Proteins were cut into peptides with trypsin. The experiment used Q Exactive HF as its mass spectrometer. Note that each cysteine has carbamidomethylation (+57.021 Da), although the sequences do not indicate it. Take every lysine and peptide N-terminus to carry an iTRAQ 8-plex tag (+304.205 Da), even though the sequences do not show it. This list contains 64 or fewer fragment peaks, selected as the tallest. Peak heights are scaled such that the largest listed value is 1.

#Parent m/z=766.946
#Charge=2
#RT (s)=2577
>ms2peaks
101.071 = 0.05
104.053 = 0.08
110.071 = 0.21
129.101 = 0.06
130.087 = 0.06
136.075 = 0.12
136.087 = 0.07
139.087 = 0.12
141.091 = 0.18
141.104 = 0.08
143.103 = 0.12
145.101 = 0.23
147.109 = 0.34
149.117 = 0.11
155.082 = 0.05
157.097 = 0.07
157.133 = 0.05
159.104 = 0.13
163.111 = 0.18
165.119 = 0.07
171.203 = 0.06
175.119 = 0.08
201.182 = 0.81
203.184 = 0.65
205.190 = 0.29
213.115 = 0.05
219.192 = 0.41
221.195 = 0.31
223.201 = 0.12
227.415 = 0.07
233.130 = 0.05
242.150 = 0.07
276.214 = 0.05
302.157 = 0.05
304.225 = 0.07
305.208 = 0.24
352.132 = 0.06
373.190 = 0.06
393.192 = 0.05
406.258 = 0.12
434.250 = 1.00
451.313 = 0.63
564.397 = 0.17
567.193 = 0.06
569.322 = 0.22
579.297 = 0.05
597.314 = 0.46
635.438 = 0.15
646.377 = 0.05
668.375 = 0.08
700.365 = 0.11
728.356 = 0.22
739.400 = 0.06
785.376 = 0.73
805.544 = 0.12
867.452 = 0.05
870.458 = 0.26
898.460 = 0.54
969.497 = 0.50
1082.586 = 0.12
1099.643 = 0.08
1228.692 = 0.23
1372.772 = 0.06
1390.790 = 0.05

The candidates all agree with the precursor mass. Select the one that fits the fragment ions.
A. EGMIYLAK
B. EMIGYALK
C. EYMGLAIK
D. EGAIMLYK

Answer: C
b and y ions matched: 6 for A, 8 for B, 12 for C and 4 for D.

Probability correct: 0.99
Ions assigned: imm M (104.053), imm Y (136.075), internal-GLA (242.150), cleaved tag (305.208), internal-YMG (352.132), internal-MGLA (373.190), a1 (406.258), b1 (434.250), y1 (451.313), y2 (564.397), a2 (569.322), b2-H2O (579.297), b2 (597.314), y3 (635.438), a3 (700.365), b3 (728.356), b4 (785.376), y5 (805.544), b5 (898.460), b6 (969.497), b7 (1082.586), y7 (1099.643)